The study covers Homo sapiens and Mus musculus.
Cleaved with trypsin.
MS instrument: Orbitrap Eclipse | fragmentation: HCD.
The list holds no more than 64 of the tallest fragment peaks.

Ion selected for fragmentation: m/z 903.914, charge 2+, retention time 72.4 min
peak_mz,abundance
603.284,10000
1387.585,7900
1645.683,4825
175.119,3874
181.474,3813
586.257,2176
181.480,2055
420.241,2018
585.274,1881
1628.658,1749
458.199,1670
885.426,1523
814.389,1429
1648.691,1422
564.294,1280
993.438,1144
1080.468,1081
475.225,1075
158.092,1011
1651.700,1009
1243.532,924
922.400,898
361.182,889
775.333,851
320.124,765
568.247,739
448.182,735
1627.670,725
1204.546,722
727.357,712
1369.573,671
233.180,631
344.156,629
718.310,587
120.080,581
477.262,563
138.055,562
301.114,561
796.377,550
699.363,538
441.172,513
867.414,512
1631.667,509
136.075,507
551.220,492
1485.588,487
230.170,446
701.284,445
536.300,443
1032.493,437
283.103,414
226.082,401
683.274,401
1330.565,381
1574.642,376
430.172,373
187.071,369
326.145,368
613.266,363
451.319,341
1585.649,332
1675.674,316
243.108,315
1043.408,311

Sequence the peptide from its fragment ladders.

The precursor at m/z 903.914, charge 2+, has a neutral mass of 1805.813 Da.

From the C-terminus, the y series, with water plus one proton (19.018) as its origin:
y1 175.119: +156.101 = R
y? 361.182: +186.063 = possibly W, or A + D, or E + G (order not shown)
y? 475.225: +114.043 = N
y? 603.284: +128.059 = Q
y? 718.310: +115.026 = D
y? 775.333: +57.023 = G
y? 922.400: +147.067 = F
y? 993.438: +71.038 = A
y? 1080.468: +87.030 = S
y? 1243.532: +163.064 = Y
y? 1330.565: +87.033 = S
y? 1387.585: +57.020 = G
Mass difference, last y ion to MH+: 419.24 = D with the terminal +304.21

b ladder (N-terminus first), start = proton (1.007):
b1 420.241: +419.234 = D with the terminal +304.21
b2 477.262: +57.021 = G
b3 564.294: +87.032 = S
b4 727.357: +163.063 = Y
b5 814.389: +87.032 = S
b6 885.426: +71.037 = A
b7 1032.493: +147.067 = F
b9 1204.546: +172.053 = possibly D + G (order not shown)

Partial sequence: [TMTpro]-DGSYSAFGDQN[gap 186.063]R.

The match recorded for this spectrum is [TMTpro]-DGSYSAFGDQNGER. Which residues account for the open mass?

The gap of 186.063 is GE, calculated 186.064.
Peptide mass: 1805.814 Da (calculated).

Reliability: very strong
Marked peaks: 603.284 y5, 1387.585 y13, 175.119 y1, 586.257 y5-NH3, 420.241 b1, 585.274 y5-H2O, 458.199 y4-NH3, 885.426 b6, 814.389 b5, 564.294 b3, 993.438 y9, 1080.468 y10, 475.225 y4, 158.092 y1-NH3, 1243.532 y11, 922.400 y8, 361.182 y3, 775.333 y7, 320.124 int(FGD), 448.182 int(FGDQ), 1204.546 b9, 727.357 b4, 1369.573 y13-H2O, 344.156 y3-NH3, 718.310 y6, 120.080 Imm-F, 477.262 b2, 301.114 int(GDQ), 796.377 b5-H2O, 699.363 a4, 867.414 b6-H2O, 136.075 Imm-Y, 701.284 y6-NH3, 536.300 a3, 1032.493 b7, 1330.565 y12, 187.071 int(GE), 613.266 y11-H2O++, 243.108 int(QN)